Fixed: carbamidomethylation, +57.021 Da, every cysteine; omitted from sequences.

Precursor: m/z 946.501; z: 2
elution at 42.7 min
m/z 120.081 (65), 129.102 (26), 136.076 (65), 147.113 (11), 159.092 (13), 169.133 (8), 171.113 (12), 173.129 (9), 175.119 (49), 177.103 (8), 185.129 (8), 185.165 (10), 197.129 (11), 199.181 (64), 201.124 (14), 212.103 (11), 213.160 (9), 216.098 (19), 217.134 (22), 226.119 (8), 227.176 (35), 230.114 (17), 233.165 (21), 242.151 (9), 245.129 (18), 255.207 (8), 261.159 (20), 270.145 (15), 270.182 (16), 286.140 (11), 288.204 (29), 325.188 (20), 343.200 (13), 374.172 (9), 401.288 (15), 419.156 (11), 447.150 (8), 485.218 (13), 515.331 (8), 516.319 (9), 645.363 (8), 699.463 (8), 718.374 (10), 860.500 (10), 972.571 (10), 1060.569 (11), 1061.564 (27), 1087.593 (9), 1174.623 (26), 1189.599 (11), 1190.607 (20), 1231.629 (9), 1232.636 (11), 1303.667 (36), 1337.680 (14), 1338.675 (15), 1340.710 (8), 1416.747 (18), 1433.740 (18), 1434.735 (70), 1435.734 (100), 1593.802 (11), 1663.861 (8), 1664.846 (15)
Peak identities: F immonium 120.081; y1 175.119; a2 233.165; b2 261.159; y4 515.331; b6 718.374; y8 972.571; y9 1087.593; y10 1174.623; y11 1303.667; y12 1416.747
Suggested sequence: FLSQIESDCLALLQVR [very high]
Modifications: only the fixed ones
Elemental formula: C83H138N22O26S
Monoisotopic mass: 1890.9873 Da
Intensity explained: 22%
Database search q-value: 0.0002
Protein match: Hexokinase-2 (HK2, A0A8V0ZAR2)
Stretches of unproven order: F1-L2, S3-Q4, C9-L12, L13-V15

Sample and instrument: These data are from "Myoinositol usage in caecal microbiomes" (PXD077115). Derived from Gallus gallus. Conditions of this sample: material: enrichment culture cell pellet from caecal digesta; treatment: 13C-labelled myo-inositol, 1 mM; dose: 1 mM; time: 8 hour incubation; medium: anaerobic minimal medium, 39 °C. The peptides result from digestion with trypsin. Instrument: Q Exactive HF; fragmentation: HCD.